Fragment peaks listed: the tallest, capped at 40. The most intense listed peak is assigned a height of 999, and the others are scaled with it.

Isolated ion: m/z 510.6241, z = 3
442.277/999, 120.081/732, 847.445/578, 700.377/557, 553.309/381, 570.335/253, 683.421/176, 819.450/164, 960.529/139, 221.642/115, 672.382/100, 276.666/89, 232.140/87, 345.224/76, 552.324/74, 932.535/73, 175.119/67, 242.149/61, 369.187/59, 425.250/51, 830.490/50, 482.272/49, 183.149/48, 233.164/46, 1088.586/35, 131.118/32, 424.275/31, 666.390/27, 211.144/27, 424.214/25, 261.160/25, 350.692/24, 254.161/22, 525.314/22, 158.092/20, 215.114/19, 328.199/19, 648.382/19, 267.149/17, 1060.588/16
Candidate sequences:
* RPDLAFFLQPLGR - near certain, 99%
Modifications: none; Calculated monoisotopic mass: 1528.8514 Da; Mass error: -0.6 ppm; Bond coverage: 11 of 12; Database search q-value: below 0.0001; Precursor neutral mass: 1528.850 Da
Labelled peaks: {"immonium F": 120.081, "y1-17": 158.092, "y1": 175.119, "int PL-28": 183.149, "int PL": 211.144, "y2-17": 215.114, "y4^2+": 221.642, "y2": 232.140, "int FL-28": 233.164, "int LQ": 242.149, "b2": 254.161, "int FL": 261.160, "y3-17": 328.199, "y3": 345.224, "b6^2+": 350.692, "b3": 369.187, "y4-17": 425.250, "y4": 442.277, "b4": 482.272, "a5": 525.314, "b5": 553.309, "y5": 570.335, "y6-17": 666.390, "a6": 672.382, "y6": 683.421, "b6": 700.377, "a7": 819.450, "y7": 830.490, "b7": 847.445, "a8": 932.535, "b8": 960.529, "a9": 1060.588, "b9": 1088.586}

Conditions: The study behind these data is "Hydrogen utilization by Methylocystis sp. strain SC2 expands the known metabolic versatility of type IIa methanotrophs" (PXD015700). The analysed material came from Methylocystis hydrogenophila. Sample details: strain: SC2; material: cells. Peptides were generated by digestion with trypsin. Which instrument? Q Exactive.